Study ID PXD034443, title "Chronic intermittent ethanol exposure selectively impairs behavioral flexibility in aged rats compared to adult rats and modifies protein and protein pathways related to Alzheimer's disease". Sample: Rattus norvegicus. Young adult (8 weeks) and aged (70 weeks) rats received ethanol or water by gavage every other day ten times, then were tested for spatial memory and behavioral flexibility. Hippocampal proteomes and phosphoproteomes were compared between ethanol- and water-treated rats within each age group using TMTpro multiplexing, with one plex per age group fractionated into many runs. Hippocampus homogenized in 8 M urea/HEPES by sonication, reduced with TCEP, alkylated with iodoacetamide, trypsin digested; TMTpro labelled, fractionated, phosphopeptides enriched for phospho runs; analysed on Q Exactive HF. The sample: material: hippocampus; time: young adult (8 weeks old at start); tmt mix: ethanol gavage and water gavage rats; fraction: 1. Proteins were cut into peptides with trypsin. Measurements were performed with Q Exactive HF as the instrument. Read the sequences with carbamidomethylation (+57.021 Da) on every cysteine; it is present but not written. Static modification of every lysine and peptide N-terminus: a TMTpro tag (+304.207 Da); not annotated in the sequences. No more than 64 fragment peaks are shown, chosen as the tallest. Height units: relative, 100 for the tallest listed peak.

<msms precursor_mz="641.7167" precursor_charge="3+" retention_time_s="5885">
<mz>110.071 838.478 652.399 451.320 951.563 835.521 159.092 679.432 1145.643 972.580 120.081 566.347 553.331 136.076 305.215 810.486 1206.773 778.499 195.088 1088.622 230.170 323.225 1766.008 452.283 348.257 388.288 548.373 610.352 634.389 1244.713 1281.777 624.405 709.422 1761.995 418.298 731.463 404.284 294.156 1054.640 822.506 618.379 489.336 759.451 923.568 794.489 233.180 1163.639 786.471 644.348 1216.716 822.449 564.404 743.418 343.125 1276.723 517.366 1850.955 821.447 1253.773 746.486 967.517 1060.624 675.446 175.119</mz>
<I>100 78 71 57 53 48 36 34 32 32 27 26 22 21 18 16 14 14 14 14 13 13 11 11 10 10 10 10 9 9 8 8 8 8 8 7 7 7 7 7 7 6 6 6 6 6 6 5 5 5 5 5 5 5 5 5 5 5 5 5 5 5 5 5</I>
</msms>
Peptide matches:
#1 FTVWLHGVLDK (prob. 99%)
Monoisotopic mass: 1922.1275 Da | Mass error: +0.4 ppm | Bond coverage: 10 of 10 | Source protein: Zinc finger CCCH domain-containing protein 14 (Zc3h14, Q7TMD5) | Protein's organism: Rattus norvegicus | Observed mass: 1922.128 Da | Stretches of unproven order: none
Annotated peaks: 451.320 (y1); 566.347 (y2); 679.432 (y3); 778.499 (y4); 835.521 (y5); 972.580 (y6); 452.283 (b1); 553.331 (b2); 652.399 (b3); 838.478 (b4); 951.563 (b5); 1088.622 (b6); 1145.643 (b7); 1244.713 (b8); 634.389 (b3-H2O); 624.405 (a3); 810.486 (a4); 923.568 (a5); 1060.624 (a6); 1216.716 (a8); 195.088 (HG internal); 294.156 (HGV internal); 110.071 (immonium H); 120.081 (immonium F); 159.092 (immonium W); 305.215 (whole tag)